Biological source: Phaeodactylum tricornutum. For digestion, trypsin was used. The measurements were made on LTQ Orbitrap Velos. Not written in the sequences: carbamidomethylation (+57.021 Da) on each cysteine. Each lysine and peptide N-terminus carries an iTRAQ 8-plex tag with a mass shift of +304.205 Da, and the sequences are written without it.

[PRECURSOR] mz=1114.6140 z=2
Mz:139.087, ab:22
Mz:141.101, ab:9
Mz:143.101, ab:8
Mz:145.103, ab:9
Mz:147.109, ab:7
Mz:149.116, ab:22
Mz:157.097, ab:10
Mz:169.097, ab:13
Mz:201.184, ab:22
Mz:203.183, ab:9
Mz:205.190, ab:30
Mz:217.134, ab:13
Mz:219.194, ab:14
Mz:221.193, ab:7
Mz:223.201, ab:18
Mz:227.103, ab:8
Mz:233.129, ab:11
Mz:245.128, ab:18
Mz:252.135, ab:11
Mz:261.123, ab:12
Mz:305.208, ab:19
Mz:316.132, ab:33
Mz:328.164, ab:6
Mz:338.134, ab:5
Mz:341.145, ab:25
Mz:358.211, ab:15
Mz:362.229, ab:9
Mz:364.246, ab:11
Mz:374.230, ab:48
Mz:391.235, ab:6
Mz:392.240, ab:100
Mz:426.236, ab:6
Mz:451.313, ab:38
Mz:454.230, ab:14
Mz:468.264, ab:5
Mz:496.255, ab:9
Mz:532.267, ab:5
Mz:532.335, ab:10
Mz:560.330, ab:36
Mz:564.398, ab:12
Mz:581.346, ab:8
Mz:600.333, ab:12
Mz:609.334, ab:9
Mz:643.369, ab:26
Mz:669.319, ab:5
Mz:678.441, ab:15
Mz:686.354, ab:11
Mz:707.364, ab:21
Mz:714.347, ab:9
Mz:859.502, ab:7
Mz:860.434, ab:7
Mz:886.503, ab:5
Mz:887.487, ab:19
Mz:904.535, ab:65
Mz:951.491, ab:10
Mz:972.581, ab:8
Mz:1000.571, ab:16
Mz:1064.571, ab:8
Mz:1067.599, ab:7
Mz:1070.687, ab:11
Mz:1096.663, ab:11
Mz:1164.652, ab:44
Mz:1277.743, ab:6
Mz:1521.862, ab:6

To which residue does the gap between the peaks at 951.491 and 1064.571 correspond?
The two peaks differ by 113.080; this matches leucine or isoleucine (L/I), residue mass 113.084.

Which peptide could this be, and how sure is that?
- SPAM[Oxidation]PFLPYPENLK: 0.99

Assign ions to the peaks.
451.313  y1 +K
564.398  y2 +L
678.441  y3 +N
904.535  y5 +PE
1067.599  y6 +Y
1164.652  y7 +P
1277.743  y8 +L
1521.862  y10 +PF
392.240  b1 +S
560.330  b3 +PA
707.364  b4 +M[Oxidation]
951.491  b6 +PF
1064.571  b7 +L
643.369  b4-CH4SO
887.487  b6-CH4SO
1000.571  b7-CH4SO
364.246  a1
532.335  a3
316.132  internal-PAM[Oxidation]
341.145  internal-PEN
358.211  internal-PFL
454.230  internal-PENL
305.208  tag ion

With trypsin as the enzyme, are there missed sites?
None.

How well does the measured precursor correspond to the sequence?
The computed m/z is 1114.6159; the error is therefore -1.7 ppm.

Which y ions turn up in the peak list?
y1, y2, y3, y5, y6, y7, y8 and y10.